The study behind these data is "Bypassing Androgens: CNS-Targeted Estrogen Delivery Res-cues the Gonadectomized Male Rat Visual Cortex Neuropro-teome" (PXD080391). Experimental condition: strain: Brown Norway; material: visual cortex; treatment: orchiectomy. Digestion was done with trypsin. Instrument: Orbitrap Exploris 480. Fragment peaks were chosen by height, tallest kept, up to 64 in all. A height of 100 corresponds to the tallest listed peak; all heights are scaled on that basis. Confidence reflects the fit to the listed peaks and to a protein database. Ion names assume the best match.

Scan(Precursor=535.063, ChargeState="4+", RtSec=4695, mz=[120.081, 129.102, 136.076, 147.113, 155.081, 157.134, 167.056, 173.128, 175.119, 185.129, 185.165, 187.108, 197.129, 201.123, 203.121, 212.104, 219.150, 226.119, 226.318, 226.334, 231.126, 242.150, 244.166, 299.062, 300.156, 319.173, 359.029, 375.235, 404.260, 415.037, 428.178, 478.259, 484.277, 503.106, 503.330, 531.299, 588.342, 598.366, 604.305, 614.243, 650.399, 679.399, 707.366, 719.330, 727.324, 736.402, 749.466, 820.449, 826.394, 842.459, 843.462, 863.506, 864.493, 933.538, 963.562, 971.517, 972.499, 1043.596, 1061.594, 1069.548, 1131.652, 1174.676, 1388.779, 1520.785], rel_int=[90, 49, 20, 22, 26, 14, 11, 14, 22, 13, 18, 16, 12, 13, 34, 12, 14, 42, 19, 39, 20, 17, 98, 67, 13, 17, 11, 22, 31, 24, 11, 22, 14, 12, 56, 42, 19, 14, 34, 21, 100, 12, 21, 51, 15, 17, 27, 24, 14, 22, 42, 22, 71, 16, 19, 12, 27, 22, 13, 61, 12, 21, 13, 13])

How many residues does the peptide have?
It has 18 residues.

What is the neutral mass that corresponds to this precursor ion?
Computed: 2136.223 Da. Method: (m/z − 1.00728) × 4.

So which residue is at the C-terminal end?
K, that is, lysine.

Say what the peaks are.
m/z 650.399: y5
m/z 120.081: imm. F
m/z 864.493: y7
m/z 503.330: y4
m/z 129.102: y1-H2O
m/z 531.299: b9++
m/z 203.121: a2
m/z 404.260: y3
m/z 749.466: y6
m/z 820.449: b7
m/z 375.235: y6++
m/z 478.259: b4-H2O
m/z 147.113: y1
m/z 707.366: b6
m/z 1174.676: b10
m/z 963.562: y8
m/z 933.538: b8
m/z 1388.779: b12
m/z 1061.594: b9

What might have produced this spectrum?
  MVKHPNILQLVDVFVTRK | 99%